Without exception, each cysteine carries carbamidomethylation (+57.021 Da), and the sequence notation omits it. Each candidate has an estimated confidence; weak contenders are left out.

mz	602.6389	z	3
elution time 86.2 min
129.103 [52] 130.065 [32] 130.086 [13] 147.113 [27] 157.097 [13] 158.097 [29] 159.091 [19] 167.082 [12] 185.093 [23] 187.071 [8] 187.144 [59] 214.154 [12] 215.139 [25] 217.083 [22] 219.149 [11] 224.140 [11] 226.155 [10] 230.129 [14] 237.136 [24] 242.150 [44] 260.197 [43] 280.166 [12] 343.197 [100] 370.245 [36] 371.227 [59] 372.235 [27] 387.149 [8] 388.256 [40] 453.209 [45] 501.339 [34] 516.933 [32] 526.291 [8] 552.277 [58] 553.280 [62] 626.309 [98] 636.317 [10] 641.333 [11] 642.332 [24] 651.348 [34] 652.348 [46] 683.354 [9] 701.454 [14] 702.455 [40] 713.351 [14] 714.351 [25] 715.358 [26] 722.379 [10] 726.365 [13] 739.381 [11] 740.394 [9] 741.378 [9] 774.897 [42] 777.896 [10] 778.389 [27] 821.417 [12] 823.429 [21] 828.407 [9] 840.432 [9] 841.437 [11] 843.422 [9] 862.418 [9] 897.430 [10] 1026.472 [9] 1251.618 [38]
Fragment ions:
636.317	y5
897.430	y7 +NF
1026.472	y8 +E
1251.618	y10 +PK
626.309	y10++
726.365	y12++ +SI
774.897	y13++ +P
516.933	y13+++
652.348	b6
230.129	a2
159.091	immonium W
Suggested sequence: WAPSIPKENFSCLTR
How sure: 99%
PTMs: only the fixed ones
Elemental formula: C81H124N22O23S
Calculated monoisotopic mass: 1804.8930 Da
Mass error: +1.0 ppm
Explained intensity: 20%
Backbone bonds with an ion: 7 of 14
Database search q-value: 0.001
Species: Nematostella vectensis
Neutral mass: 1804.895 Da

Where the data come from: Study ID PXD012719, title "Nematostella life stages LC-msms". The sample was obtained from Nematostella vectensis. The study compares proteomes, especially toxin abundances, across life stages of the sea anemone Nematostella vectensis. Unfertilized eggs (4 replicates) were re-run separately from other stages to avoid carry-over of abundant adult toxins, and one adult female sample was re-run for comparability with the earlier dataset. The protein sample was treated with trypsin for digestion. Recorded with HCD fragmentation (instrument: Q Exactive).